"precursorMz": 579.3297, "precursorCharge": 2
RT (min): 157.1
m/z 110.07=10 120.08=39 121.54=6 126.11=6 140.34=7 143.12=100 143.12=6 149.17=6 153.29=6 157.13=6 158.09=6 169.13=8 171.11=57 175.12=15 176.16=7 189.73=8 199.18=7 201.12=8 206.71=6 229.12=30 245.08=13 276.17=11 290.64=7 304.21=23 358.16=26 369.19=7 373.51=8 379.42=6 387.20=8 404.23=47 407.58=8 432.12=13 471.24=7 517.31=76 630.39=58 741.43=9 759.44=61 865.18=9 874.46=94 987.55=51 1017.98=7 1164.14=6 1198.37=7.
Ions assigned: 143.12: a2; 874.46: y7; 517.31: y4; 759.44: y6; 630.39: y5; 171.11: b2; 987.55: y8; 404.23: y3; 229.12: internal-LD; 358.16: internal-LDE; 175.12: y1; 245.08: internal-DE; 276.17: y2; 741.43: y6-H2O; 387.20: y3-NH3; 201.12: internal-LD-CO; 471.24: internal-LLDE; 158.09: y1-NH3
ID: GLLDELLQTR
Confidence in the match: 99%
Other possibilities: n/a
Elemental formula: C50H88N14O17
Mass error: -0.3 ppm
Intensity explained: 75%
Bonds covered: 8 of 9
Neutral mass: 1156.645 Da
Specificity: one end was not made by the enzyme
Residues whose order the peaks leave open: G1-L2

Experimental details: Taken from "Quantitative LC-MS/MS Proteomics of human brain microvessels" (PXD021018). The sample under study is from Homo sapiens. Recorded for this sample: material: brain microvessels; extract: tryptic peptides (FASP). The peptides come from proteins digested with trypsin. Spectra from Q Exactive HF, fragmentation method HCD.